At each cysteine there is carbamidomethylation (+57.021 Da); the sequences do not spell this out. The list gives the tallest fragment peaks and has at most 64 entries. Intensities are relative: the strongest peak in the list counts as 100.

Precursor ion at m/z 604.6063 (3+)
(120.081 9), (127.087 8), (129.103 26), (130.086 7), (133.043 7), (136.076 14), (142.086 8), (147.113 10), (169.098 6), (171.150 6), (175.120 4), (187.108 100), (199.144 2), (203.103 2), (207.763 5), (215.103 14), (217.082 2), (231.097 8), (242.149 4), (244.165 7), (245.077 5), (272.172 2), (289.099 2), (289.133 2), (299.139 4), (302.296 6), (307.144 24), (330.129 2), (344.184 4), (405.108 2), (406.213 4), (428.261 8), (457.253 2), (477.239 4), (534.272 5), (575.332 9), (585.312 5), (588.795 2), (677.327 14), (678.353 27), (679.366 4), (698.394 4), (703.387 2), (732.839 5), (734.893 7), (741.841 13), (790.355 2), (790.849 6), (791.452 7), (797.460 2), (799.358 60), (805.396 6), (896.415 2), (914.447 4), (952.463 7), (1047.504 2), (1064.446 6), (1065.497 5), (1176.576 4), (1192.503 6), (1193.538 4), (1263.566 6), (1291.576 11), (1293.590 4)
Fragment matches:
y1	147.113
y2	307.144
y3	406.213
y4	534.272
y6	805.396
y7	952.463
y10++	677.327
y11++	741.841
y12++	799.358
b2	215.103
b3	330.129
y1-H2O	129.103
y1-NH3	130.086
y2-H2O	289.133
y9-NH3	1176.576
y9-NH3++	588.795
y11-H2O++	732.839
y12-H2O++	790.355
y12-NH3++	790.849
a2	187.108
internal DE-CO	217.082
internal QL	242.149
internal DE	245.077
internal CQ	289.099
internal DEC	405.108
immonium F	120.081
immonium C(cam)	133.043
Candidates:
1) DVDECQLFRDQVCK: 99%
Mods: only the fixed ones; Elemental formula: C74H118N22O27S2; Theoretical neutral mass: 1810.7978 Da; Precursor error: -0.4 ppm; Intensity explained: 61%; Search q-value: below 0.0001; Source protein: Latent-transforming growth factor beta-binding protein 4 (LTBP4, Q8N2S1); Residues: 1253-1266; Organism: Homo sapiens; Neutral mass: 1810.797 Da

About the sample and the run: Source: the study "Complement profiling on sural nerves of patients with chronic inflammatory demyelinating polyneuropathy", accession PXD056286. Sampled organism(s): Homo sapiens. Conditions of this sample: material: sural nerve. Digest: trypsin. The spectra come from Q Exactive HF, and fragmentation was by HCD.